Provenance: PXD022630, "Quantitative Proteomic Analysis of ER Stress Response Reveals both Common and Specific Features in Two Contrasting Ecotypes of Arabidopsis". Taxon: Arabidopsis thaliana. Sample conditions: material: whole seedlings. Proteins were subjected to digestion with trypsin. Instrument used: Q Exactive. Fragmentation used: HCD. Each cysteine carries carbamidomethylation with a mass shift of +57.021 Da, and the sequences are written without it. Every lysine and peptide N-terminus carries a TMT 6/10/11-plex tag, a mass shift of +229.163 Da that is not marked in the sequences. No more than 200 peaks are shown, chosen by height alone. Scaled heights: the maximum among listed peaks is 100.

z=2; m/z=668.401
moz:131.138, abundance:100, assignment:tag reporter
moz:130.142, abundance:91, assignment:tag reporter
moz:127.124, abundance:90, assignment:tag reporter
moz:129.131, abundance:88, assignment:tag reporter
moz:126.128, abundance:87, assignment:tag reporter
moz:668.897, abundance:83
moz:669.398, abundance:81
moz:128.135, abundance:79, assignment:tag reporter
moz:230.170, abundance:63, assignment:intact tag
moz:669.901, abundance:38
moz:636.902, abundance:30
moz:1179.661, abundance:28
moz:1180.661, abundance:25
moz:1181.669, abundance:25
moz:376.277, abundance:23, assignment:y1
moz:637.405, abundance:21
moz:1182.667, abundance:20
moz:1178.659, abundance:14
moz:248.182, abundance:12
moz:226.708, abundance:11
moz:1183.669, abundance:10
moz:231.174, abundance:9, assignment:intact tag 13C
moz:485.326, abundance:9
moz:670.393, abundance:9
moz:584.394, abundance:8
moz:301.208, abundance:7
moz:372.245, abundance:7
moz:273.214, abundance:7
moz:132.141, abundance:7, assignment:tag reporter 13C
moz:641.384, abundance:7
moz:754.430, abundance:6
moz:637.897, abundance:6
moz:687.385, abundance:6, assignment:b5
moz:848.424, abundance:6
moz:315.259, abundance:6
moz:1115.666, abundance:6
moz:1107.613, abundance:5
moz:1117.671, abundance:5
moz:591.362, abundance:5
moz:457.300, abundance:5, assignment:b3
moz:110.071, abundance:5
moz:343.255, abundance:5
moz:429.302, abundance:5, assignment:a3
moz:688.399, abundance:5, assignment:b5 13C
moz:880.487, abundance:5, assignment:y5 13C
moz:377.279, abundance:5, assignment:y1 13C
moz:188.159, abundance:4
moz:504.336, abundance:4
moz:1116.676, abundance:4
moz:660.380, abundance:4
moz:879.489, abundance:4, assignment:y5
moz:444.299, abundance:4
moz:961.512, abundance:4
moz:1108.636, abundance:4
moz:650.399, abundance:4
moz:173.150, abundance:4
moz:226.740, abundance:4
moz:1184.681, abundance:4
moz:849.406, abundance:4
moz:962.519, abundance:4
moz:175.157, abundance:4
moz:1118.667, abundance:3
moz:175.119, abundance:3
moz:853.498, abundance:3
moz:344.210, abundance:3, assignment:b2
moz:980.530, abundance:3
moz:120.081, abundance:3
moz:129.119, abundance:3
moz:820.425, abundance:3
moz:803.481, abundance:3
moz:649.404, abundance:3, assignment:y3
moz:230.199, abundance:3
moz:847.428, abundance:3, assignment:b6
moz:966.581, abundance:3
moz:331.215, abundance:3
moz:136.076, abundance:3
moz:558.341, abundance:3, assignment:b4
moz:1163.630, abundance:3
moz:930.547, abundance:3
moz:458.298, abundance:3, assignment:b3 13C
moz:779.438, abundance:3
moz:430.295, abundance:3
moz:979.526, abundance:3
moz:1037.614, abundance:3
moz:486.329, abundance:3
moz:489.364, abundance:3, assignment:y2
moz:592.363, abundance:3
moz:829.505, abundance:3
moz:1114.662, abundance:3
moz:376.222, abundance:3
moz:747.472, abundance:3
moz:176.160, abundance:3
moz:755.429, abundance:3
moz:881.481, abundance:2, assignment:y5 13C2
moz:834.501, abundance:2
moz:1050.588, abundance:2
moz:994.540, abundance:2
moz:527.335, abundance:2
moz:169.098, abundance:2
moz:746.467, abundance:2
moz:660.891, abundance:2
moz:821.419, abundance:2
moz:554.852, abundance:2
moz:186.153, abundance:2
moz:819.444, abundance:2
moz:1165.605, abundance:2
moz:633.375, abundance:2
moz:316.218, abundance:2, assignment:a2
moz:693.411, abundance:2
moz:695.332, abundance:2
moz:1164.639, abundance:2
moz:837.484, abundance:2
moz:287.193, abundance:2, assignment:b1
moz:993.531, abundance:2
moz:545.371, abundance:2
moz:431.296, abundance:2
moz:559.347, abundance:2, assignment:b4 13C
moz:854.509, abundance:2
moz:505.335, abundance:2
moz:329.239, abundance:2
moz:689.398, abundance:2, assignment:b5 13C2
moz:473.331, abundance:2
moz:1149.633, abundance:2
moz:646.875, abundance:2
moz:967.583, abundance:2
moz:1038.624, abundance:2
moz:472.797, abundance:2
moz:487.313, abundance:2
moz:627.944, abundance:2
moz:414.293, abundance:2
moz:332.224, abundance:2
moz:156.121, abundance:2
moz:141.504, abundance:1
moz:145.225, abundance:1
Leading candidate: GGITECLK (probable)
PTMs: only the fixed ones
Formula: C52[13C]8H104N12[15N]2O17S
Theoretical neutral mass: 1334.7634 Da
Intensity explained: 50%
Bonds covered: 7 of 7
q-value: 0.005